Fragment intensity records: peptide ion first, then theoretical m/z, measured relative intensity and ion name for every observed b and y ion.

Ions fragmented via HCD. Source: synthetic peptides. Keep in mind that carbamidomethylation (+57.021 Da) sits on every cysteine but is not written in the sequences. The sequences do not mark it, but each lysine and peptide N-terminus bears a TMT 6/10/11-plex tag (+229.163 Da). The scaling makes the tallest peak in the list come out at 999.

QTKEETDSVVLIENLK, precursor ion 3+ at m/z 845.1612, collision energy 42
302.205,50 [y3(2+)]
358.229,140 [b1]
376.276,739 [y1]
408.771,30 [b3(2+)]
489.360,190 [y2]
529.345,30 [y7(2+)]
537.813,130 [b5(2+)]
588.337,50 [b6(2+)]
603.403,230 [y3]
645.851,999 [b7(2+)]
689.367,729 [b8(2+)]
732.445,300 [y4]
738.901,370 [b9(2+)]
788.435,280 [b10(2+)]
844.977,220 [b11(2+)]
945.577,50 [b4]
958.613,90 [y6]
1057.682,30 [y7]
1074.620,20 [b5]
1290.694,80 [b7]
1377.726,40 [b8]

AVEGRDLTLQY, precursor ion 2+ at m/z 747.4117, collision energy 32
182.081,60 [y1]
301.207,270 [b1]
310.140,120 [y2]
371.724,70 [b5(2+)]
400.276,170 [b2]
423.224,20 [y3]
429.238,509 [b6(2+)]
485.780,60 [b7(2+)]
529.318,250 [b3]
536.303,190 [b8(2+)]
586.340,40 [b4]
592.845,260 [b9(2+)]
637.356,10 [y5]
656.875,999 [b10(2+)]
742.441,20 [b5]
857.468,70 [b6]
908.484,10 [y7]
965.505,260 [y8]
970.552,20 [b7]
1071.600,60 [b8]
1094.548,130 [y9]
1184.684,110 [b9]
1193.616,220 [y10]
1312.742,20 [b10]

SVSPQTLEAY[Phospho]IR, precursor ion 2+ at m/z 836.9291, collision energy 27
175.119,490 [y1]
288.203,90 [y2]
317.202,240 [b1]
416.271,629 [b2]
503.303,999 [b3]
531.233,80 [y3]
602.270,440 [y4]
728.414,120 [b5]
731.312,150 [y5]
829.462,180 [b6]
844.396,180 [y6]
942.546,220 [b7]
945.444,90 [y7]
1071.588,370 [b8]
1142.625,100 [b9]
1170.555,529 [y9]
1257.588,410 [y10]
1356.656,140 [y11]
1385.655,90 [b10]
1498.739,110 [b11]

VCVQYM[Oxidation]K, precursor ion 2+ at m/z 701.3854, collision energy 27
329.239,999 [b1]
376.276,340 [y1]
489.269,420 [b2]
523.311,210 [y2]
537.270,70 [y6(2+)]
588.338,370 [b3]
686.374,290 [y3]
716.396,460 [b4]
814.433,280 [y4]
879.460,160 [b5]
913.501,110 [y5]
1026.495,80 [b6]
1073.532,410 [y6]

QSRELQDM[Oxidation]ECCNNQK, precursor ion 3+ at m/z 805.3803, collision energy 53
301.185,359 [b3(2+)]
358.229,999 [b1]
365.706,281 [b4(2+)]
376.276,775 [y1]
422.248,112 [b5(2+)]
445.261,393 [b2]
486.277,180 [b6(2+)]
504.334,213 [y2]
543.791,618 [b7(2+)]
601.362,191 [b3]
618.377,90 [y3]
730.405,90 [b4]
732.420,56 [y4]
843.489,112 [b5]
971.547,45 [b6]
1086.574,146 [b7]

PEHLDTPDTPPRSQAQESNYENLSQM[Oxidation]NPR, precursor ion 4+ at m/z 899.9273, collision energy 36
175.119,272 [y1]
272.172,409 [y2]
297.166,409 [b3(2+)]
353.708,136 [b4(2+)]
386.215,182 [y3]
411.221,999 [b5(2+)]
456.266,454 [b2]
461.745,318 [b6(2+)]
533.250,91 [y4]
567.785,182 [b8(2+)]
593.324,590 [b3]
618.309,91 [b9(2+)]
661.309,318 [y5]
667.339,136 [b16(3+)]
706.409,272 [b4]
710.354,91 [b17(3+)]
739.364,91 [b18(3+)]
748.341,726 [y6]
821.435,772 [b5]
831.733,136 [b20(3+)]
861.425,318 [y7]
922.483,454 [b6]
936.476,227 [b15(2+)]
975.468,409 [y8]
1000.505,409 [b16(2+)]
1065.027,363 [b17(2+)]
1104.510,318 [y9]
1108.543,182 [b18(2+)]
1134.563,454 [b8]
1165.564,590 [b19(2+)]
1235.611,136 [b9]
1311.617,182 [b21(2+)]

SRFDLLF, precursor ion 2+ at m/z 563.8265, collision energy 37
166.086,80 [y1]
279.170,40 [y2]
368.203,999 [b4(2+)]
424.745,170 [b5(2+)]
481.287,130 [b6(2+)]
735.399,110 [b4]
848.483,80 [b5]
961.567,30 [b6]